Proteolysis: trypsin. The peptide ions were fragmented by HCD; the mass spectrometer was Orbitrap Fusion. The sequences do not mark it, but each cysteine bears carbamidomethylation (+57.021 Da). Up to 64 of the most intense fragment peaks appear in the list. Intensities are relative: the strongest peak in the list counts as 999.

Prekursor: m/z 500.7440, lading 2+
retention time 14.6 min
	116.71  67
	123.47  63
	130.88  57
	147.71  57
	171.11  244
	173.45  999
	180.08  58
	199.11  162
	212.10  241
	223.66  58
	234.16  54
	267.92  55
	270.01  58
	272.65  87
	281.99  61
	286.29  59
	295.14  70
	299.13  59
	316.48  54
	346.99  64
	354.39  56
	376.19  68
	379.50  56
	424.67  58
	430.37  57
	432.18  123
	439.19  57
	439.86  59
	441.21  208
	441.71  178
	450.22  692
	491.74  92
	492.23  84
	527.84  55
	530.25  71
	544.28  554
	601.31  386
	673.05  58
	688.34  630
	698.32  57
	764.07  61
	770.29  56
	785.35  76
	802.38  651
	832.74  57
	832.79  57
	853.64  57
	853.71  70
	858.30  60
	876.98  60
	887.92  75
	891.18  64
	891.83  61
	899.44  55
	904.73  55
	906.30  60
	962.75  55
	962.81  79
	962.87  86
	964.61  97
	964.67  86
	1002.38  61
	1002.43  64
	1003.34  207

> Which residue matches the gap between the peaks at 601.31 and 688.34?
It works out to 87.03, which fits serine (S) (residue mass 87.03).

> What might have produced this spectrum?
TPNSGPAGGSR
Posterior probability: 0.99
Next best: n/a

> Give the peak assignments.
- 171.11: a2
- 199.11: b2
- 212.10: PN internal
- 272.65: y6^2
- 295.14: b3-18
- 299.13: PNS internal
- 376.19: y4
- 439.19: b5-18
- 441.21: y10-18^2
- 441.71: y10-17^2
- 450.22: y10^2
- 491.74: precursor-18^2
- 492.23: precursor-17^2
- 544.28: y6
- 601.31: y7
- 688.34: y8
- 785.35: y9-17
- 802.38: y9
- 899.44: y10